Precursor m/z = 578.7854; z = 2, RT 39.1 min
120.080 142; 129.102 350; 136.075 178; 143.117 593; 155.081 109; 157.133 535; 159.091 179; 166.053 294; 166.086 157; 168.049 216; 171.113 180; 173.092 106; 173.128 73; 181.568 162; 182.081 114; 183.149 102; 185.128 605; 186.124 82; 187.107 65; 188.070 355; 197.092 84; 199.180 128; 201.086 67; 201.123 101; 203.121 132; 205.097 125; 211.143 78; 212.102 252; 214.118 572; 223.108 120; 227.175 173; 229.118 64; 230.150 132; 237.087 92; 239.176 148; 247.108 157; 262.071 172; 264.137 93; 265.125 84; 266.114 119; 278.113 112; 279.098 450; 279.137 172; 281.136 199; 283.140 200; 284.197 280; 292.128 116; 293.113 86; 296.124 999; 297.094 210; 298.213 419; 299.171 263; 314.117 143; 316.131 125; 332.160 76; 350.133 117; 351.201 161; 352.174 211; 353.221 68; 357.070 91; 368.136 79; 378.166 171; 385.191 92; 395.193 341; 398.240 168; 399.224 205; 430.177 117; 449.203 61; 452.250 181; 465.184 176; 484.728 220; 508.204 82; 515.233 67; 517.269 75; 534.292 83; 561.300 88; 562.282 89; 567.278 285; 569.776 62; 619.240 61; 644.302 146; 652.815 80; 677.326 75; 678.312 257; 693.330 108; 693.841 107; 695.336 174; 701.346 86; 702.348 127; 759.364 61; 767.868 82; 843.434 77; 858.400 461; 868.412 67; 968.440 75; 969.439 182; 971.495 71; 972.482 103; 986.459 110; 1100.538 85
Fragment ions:
166.086	y1
223.108	y2
351.201	y3
452.250	y4
567.278	y5
695.336	y6
858.400	y7
986.459	y8
171.113	b2
299.171	b3
205.097	y2-H2O
677.326	y6-H2O
678.312	y6-NH3
968.440	y8-H2O
969.439	y8-NH3
484.728	y8-H2O++
143.117	a2
569.776	parent-H2O++
508.204	int YQDT
120.080	imm. F
136.075	imm. Y
Interpretation: GLQYQDTKGF - 0.99
Matched intensity: 24%
Bond coverage: 8 of 9
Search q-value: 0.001
Source protein: Moesin (MSN, P26038)
Position in protein: 46-55
Protein's organism: Homo sapiens
Measured neutral mass: 1155.556 Da

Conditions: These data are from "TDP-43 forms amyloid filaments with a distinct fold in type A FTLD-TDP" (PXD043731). Taxon: Homo sapiens. The enzyme used for digestion was chymotrypsin. Instrument = Orbitrap Eclipse; fragmentation = HCD.